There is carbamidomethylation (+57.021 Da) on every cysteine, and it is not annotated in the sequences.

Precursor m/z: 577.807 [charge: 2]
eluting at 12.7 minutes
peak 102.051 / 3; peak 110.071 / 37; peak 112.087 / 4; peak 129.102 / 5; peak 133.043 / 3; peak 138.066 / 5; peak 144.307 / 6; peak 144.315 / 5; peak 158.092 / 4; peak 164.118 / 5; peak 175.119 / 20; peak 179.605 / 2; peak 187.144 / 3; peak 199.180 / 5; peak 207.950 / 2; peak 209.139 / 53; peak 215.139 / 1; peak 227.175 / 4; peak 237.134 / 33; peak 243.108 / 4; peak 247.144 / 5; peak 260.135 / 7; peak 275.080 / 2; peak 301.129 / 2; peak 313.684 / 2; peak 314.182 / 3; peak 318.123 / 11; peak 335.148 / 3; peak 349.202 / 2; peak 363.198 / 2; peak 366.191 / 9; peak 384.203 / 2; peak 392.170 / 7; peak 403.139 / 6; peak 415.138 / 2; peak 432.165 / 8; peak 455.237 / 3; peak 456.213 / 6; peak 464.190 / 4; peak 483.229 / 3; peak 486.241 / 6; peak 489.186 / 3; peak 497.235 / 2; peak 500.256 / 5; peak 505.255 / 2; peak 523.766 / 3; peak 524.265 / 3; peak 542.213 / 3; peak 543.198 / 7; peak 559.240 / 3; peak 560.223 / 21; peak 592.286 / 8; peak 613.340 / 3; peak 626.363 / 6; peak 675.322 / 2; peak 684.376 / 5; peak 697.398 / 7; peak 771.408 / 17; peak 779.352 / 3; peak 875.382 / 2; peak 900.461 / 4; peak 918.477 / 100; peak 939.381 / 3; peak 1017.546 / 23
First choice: HVFSAIHSTR
How sure: 99%
Competing matches: none close
Modified residues: none
Chemical formula: C51H79N17O14
Calculated monoisotopic mass: 1153.5992 Da
Explained intensity: 62%
Observed mass: 1153.599 Da
Residues whose order the peaks leave open: S8-T9
Ions assigned:
peak 102.051 / 3 [unknown]; peak 110.071 / 37 [imm H]; peak 112.087 / 4 [imm R-NH3]; peak 129.102 / 5 [unknown]; peak 133.043 / 3 [unknown]; peak 138.066 / 5 [unknown]; peak 144.307 / 6 [unknown]; peak 144.315 / 5 [unknown]; peak 158.092 / 4 [y1-NH3]; peak 164.118 / 5 [unknown]; peak 175.119 / 20 [y1]; peak 179.605 / 2 [unknown]; peak 187.144 / 3 [unknown]; peak 199.180 / 5 [unknown]; peak 207.950 / 2 [unknown]; peak 209.139 / 53 [a2]; peak 215.139 / 1 [unknown]; peak 227.175 / 4 [unknown]; peak 237.134 / 33 [b2]; peak 243.108 / 4 [unknown]; peak 247.144 / 5 [internal VF]; peak 260.135 / 7 [unknown]; peak 275.080 / 2 [unknown]; peak 301.129 / 2 [unknown]; peak 313.684 / 2 [unknown]; peak 314.182 / 3 [unknown]; peak 318.123 / 11 [unknown]; peak 335.148 / 3 [unknown]; peak 349.202 / 2 [unknown]; peak 363.198 / 2 [y3]; peak 366.191 / 9 [b3-H2O]; peak 384.203 / 2 [b3]; peak 392.170 / 7 [unknown]; peak 403.139 / 6 [unknown]; peak 415.138 / 2 [unknown]; peak 432.165 / 8 [unknown]; peak 455.237 / 3 [unknown]; peak 456.213 / 6 [unknown]; peak 464.190 / 4 [unknown]; peak 483.229 / 3 [y4-NH3]; peak 486.241 / 6 [unknown]; peak 489.186 / 3 [unknown]; peak 497.235 / 2 [unknown]; peak 500.256 / 5 [y4]; peak 505.255 / 2 [unknown]; peak 523.766 / 3 [unknown]; peak 524.265 / 3 [b5-H2O]; peak 542.213 / 3 [unknown]; peak 543.198 / 7 [unknown]; peak 559.240 / 3 [unknown]; peak 560.223 / 21 [unknown]; peak 592.286 / 8 [unknown]; peak 613.340 / 3 [y5]; peak 626.363 / 6 [unknown]; peak 675.322 / 2 [unknown]; peak 684.376 / 5 [y6]; peak 697.398 / 7 [unknown]; peak 771.408 / 17 [y7]; peak 779.352 / 3 [unknown]; peak 875.382 / 2 [unknown]; peak 900.461 / 4 [y8-H2O]; peak 918.477 / 100 [y8]; peak 939.381 / 3 [unknown]; peak 1017.546 / 23 [y9]

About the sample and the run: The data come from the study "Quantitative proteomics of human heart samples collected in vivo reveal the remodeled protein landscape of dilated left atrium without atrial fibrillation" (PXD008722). The sample was obtained from Homo sapiens. The peptides come from proteins digested with trypsin. Spectra from Q Exactive, fragmentation method HCD.